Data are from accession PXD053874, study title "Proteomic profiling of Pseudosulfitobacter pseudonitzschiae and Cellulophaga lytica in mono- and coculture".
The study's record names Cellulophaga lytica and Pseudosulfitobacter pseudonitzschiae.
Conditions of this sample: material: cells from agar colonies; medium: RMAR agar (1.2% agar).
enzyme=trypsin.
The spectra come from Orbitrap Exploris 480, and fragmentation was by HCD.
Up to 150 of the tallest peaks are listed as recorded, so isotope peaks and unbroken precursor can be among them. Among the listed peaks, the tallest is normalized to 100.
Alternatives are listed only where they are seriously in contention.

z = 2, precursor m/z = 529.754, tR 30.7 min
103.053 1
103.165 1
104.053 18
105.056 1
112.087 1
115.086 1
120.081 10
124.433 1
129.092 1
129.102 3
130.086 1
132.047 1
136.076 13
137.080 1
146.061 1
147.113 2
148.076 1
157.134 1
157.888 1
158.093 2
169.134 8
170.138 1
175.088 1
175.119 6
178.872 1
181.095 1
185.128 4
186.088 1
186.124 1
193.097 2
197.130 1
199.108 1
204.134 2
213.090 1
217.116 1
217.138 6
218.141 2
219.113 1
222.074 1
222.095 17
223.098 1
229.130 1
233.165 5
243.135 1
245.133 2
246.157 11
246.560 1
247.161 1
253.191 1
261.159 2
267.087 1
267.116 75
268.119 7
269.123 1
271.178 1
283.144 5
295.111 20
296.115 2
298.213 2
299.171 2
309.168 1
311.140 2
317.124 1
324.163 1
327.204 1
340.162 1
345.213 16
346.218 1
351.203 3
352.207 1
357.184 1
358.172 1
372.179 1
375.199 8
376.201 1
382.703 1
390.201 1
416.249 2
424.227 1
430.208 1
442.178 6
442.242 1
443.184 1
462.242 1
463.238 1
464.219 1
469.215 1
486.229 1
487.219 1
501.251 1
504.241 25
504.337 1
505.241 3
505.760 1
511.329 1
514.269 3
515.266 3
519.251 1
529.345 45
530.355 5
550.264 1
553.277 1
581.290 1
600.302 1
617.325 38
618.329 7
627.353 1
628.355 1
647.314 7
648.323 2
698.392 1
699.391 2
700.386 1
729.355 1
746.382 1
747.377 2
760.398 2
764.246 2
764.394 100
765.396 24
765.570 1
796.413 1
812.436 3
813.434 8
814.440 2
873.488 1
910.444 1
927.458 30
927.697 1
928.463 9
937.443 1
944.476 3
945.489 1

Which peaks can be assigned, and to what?
104.053 -> immonium M | 105.056 -> immonium M M+1 | 112.087 -> immonium R-NH3 | 120.081 -> immonium F | 136.076 -> immonium Y | 137.080 -> immonium Y M+1 | 158.093 -> y1-NH3 | 175.119 -> y1 | 229.130 -> y2-NH3 | 233.165 -> int. FL-CO | 243.135 -> int. LE | 246.157 -> y2 | 247.161 -> y2 M+1 | 261.159 -> int. FL | 267.116 -> a2 | 268.119 -> a2 M+1 | 269.123 -> a2 M+2 | 283.144 -> int. YF-CO | 295.111 -> b2 | 296.115 -> b2 M+1 | 309.168 -> y5++ | 311.140 -> int. YF | 357.184 -> y3-H2O | 358.172 -> y3-NH3 | 372.179 -> int. LEE | 375.199 -> y3 | 376.201 -> y3 M+1 | 382.703 -> y6++ | 390.201 -> int. FLE | 442.178 -> b3 | 443.184 -> b3 M+1 | 486.229 -> y4-H2O | 487.219 -> y4-NH3 | 504.241 -> y4 | 505.241 -> y4 M+1 | 600.302 -> y5-NH3 | 617.325 -> y5 | 618.329 -> y5 M+1 | 746.382 -> y6-H2O | 764.394 -> y6 | 765.396 -> y6 M+1 | 927.458 -> y7 | 928.463 -> y7 M+1

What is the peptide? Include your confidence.
MYFLEEAR
Match confidence: 99%

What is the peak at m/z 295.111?
Peak m/z 295.111 -> b2: the first 2 residues (MY), charge 1+.